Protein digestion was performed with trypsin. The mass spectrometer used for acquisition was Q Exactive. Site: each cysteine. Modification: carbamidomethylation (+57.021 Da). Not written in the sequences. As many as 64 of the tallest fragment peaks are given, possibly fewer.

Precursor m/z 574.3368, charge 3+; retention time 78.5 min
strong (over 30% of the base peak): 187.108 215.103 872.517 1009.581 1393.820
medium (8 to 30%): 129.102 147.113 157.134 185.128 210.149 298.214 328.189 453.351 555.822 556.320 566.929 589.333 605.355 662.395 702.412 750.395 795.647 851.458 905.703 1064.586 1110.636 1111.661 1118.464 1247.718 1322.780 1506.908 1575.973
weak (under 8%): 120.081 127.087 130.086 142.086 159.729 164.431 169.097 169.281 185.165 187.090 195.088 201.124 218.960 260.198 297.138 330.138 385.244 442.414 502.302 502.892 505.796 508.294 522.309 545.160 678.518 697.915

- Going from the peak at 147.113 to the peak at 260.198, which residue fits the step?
  That is a gap of 113.085, so it matches leucine or isoleucine (L/I) (residue mass 113.084).

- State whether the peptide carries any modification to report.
  No, nothing to report.

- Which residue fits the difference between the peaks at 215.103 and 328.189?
  The step is 113.086; leucine or isoleucine (L/I) has residue mass 113.084 and matches it.

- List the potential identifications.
  1) DVIAIVTHGILSGNAIK - almost certain, 99%

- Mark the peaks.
  129.102 y(1)-H2O; 130.086 y(1)-NH3; 147.113 y(1); 157.134 internal IA-CO; 185.128 internal IA; 187.108 a(2); 195.088 internal HG; 201.124 internal VT; 215.103 b(2); 260.198 y(2); 298.214 internal IAI; 328.189 b(3); 385.244 internal AIVT; 502.302 y(5); 555.822 y(11)^2+; 589.333 y(6); 605.355 y(12)^2+; 702.412 y(7); 872.517 y(9); 1009.581 y(10); 1110.636 y(11); 1322.780 y(13); 1393.820 y(14); 1506.908 y(15)

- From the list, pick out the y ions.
  y1, y2, y5, y6, y7, y9, y10, y11, y12, y13, y14 and y15.

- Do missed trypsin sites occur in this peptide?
  No missed cleavages.